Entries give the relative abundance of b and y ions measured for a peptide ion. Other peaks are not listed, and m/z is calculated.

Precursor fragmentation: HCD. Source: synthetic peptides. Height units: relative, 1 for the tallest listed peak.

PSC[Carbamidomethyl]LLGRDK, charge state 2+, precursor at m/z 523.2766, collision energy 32
(147.113,1.000) <y1>,
(185.092,0.303) <b2>,
(345.123,0.199) <b3>,
(392.710,0.063) <b7++>,
(418.241,0.054) <y3>,
(431.234,0.137) <y7++>,
(450.224,0.069) <b8++>,
(458.207,0.073) <b4>,
(474.750,0.178) <y8++>,
(475.262,0.400) <y4>,
(588.346,0.618) <y5>,
(701.430,0.299) <y6>,
(861.461,0.494) <y7>,
(899.440,0.351) <b8>

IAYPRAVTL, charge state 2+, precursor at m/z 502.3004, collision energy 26
(132.102,0.138) <y1>,
(185.128,0.412) <b2>,
(233.150,0.204) <y2>,
(328.708,0.027) <y6++>,
(336.695,0.005) <b6++>,
(348.192,0.082) <b3>,
(410.240,0.248) <y7++>,
(436.753,0.023) <b8++>,
(445.758,0.009) <y8++>,
(559.356,0.029) <y5>,
(601.346,0.007) <b5>,
(656.409,1.000) <y6>,
(672.383,0.018) <b6>,
(771.451,0.254) <b7>,
(819.472,0.872) <y7>,
(872.499,0.181) <b8>,
(890.509,0.529) <y8>

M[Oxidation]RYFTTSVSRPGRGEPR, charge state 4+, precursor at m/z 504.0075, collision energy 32
(136.589,0.008) <y2++>,
(175.119,0.140) <y1>,
(272.172,1.000) <y2>,
(304.144,0.015) <b2>,
(308.842,0.012) <y8+++>,
(337.853,0.012) <y9+++>,
(358.165,0.025) <b5++>,
(370.876,0.022) <y10+++>,
(384.709,0.065) <y7++>,
(399.886,0.038) <y11+++>,
(433.569,0.042) <y12+++>,
(458.236,0.062) <y4>,
(467.252,0.099) <y13+++>,
(506.276,0.046) <y9++>,
(516.274,0.108) <y14+++>,
(519.265,0.038) <b13+++>,
(538.272,0.013) <b14+++>,
(555.810,0.023) <y10++>,
(570.629,0.170) <y15+++>,
(581.286,0.496) <b15+++>,
(599.326,0.075) <y11++>,
(614.276,0.071) <b4>,
(649.850,0.036) <y12++>,
(700.374,0.013) <y13++>,
(715.323,0.029) <b5>,
(903.403,0.013) <b7>

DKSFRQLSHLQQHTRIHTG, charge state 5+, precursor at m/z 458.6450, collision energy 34
(177.087,1.000) <y2>,
(214.119,0.033) <y4++>,
(244.129,0.150) <b2>,
(292.169,0.029) <y5++>,
(314.146,0.110) <y3>,
(317.669,0.037) <b5++>,
(331.161,0.077) <b3>,
(367.193,0.042) <b9+++>,
(381.698,0.065) <b6++>,
(397.551,0.037) <y10+++>,
(411.222,0.193) <y7++>,
(427.230,0.090) <y4>,
(438.240,0.205) <b7++>,
(443.237,0.215) <y11+++>,
(447.574,0.041) <b11+++>,
(472.248,0.088) <y12+++>,
(475.252,0.121) <y8++>,
(481.756,0.146) <b8++>,
(490.260,0.050) <b12+++>,
(539.281,0.178) <y9++>,
(550.286,0.346) <b9++>,
(583.331,0.205) <y5>,
(595.823,0.312) <y10++>,
(606.828,0.115) <b10++>,
(621.663,0.204) <b15+++>,
(634.331,0.046) <b5>,
(659.357,0.076) <b16+++>,
(664.353,0.127) <y11++>,
(670.857,0.070) <b11++>,
(684.379,0.181) <y6>,
(764.411,0.073) <y13++>,
(803.416,0.063) <b13++>,
(821.438,0.112) <y7>,
(962.505,0.048) <b8>

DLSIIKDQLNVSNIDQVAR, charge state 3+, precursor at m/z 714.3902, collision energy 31
(175.119,0.104) <y1>,
(229.118,0.331) <b2>,
(246.156,0.102) <y2>,
(316.150,0.218) <b3>,
(345.224,0.063) <y3>,
(429.234,0.103) <b4>,
(473.283,0.309) <y4>,
(513.795,0.020) <b9++>,
(542.318,0.067) <b5>,
(570.817,0.039) <b10++>,
(588.310,0.582) <y5>,
(620.351,0.063) <b11++>,
(663.867,0.019) <b12++>,
(701.394,0.273) <y6>,
(777.430,0.046) <b14++>,
(785.440,0.049) <b7>,
(800.426,0.148) <y14++>,
(815.437,0.437) <y7>,
(856.968,0.145) <y15++>,
(902.469,1.000) <y8>,
(913.499,0.245) <b8>,
(913.510,0.245) <y16++>,
(948.507,0.104) <b17++>,
(957.026,0.189) <y17++>,
(1001.537,0.187) <y9>,
(1026.583,0.099) <b9>,
(1115.580,0.162) <y10>,
(1140.626,0.124) <b10>,
(1228.664,0.048) <y11>,
(1239.694,0.021) <b11>,
(1356.723,0.021) <y12>,
(1440.769,0.015) <b13>,
(1471.750,0.057) <y13>,
(1599.845,0.014) <y14>

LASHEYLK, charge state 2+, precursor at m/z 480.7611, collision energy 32
(147.113,0.546) <y1>,
(185.128,0.462) <b2>,
(260.197,0.125) <y2>,
(272.160,0.041) <b3>,
(345.184,0.359) <y5++>,
(351.166,0.008) <b6++>,
(388.701,0.884) <y6++>,
(409.219,0.054) <b4>,
(423.260,0.232) <y3>,
(424.219,0.769) <y7++>,
(538.262,0.196) <b5>,
(552.303,0.328) <y4>,
(689.362,0.275) <y5>,
(701.325,0.507) <b6>,
(776.394,1.000) <y6>,
(814.409,0.145) <b7>,
(847.431,0.644) <y7>

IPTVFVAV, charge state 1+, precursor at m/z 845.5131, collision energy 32
(118.086,0.010) <y1>,
(189.123,0.138) <y2>,
(211.144,0.431) <b2>,
(288.192,0.043) <y3>,
(312.192,1.000) <b3>,
(411.260,0.939) <b4>,
(435.260,0.044) <y4>,
(534.329,0.013) <y5>,
(558.329,0.910) <b5>,
(657.397,0.420) <b6>,
(728.434,0.136) <b7>,
(732.429,0.092) <y7>

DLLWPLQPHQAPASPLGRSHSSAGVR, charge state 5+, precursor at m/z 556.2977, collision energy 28
(175.119,0.063) <y1>,
(229.118,0.699) <b2>,
(342.202,0.366) <b3>,
(408.558,0.165) <y12+++>,
(437.569,0.039) <y13+++>,
(478.755,0.032) <y9++>,
(493.599,0.226) <y15+++>,
(507.265,0.046) <y10++>,
(517.278,0.046) <y16+++>,
(528.282,0.146) <b4>,
(559.964,0.036) <y17+++>,
(563.807,1.000) <y11++>,
(605.650,0.073) <y18+++>,
(612.334,0.379) <y12++>,
(638.001,0.245) <y19+++>,
(655.850,0.149) <y13++>,
(680.688,0.106) <y20+++>,
(691.368,0.116) <y14++>,
(713.369,0.044) <y7>,
(718.382,0.191) <y21+++>,
(739.895,0.639) <y15++>,
(750.733,0.607) <y22+++>,
(763.734,0.044) <b21+++>,
(775.413,0.191) <y16++>,
(839.443,0.053) <y17++>,
(956.498,0.073) <y19++>,
(956.502,0.073) <y9>

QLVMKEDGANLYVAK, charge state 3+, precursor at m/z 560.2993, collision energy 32
(147.113,0.604) <y1>,
(218.150,1.000) <y2>,
(242.150,0.185) <b2>,
(297.186,0.029) <y5++>,
(317.218,0.505) <y3>,
(341.218,0.070) <b3>,
(354.208,0.025) <y6++>,
(480.282,0.779) <y4>,
(593.366,0.431) <y5>,
(604.320,0.672) <y11++>,
(669.840,0.537) <y12++>,
(707.409,0.640) <y6>,
(719.374,0.521) <y13++>,
(775.916,0.091) <y14++>,
(778.446,0.125) <y7>,
(835.467,0.427) <y8>,
(950.494,0.392) <y9>,
(1079.537,0.412) <y10>,
(1207.632,0.120) <y11>

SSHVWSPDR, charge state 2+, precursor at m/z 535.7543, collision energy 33
(175.071,0.026) <b2>,
(175.119,0.320) <y1>,
(299.143,0.033) <b5++>,
(312.130,0.612) <b3>,
(380.193,0.026) <y6++>,
(387.199,0.098) <y3>,
(411.199,0.331) <b4>,
(448.722,0.391) <y7++>,
(474.231,0.289) <y4>,
(492.238,0.067) <y8++>,
(597.278,0.081) <b5>,
(660.310,1.000) <y5>,
(684.310,0.036) <b6>,
(759.378,0.512) <y6>,
(896.437,0.038) <y7>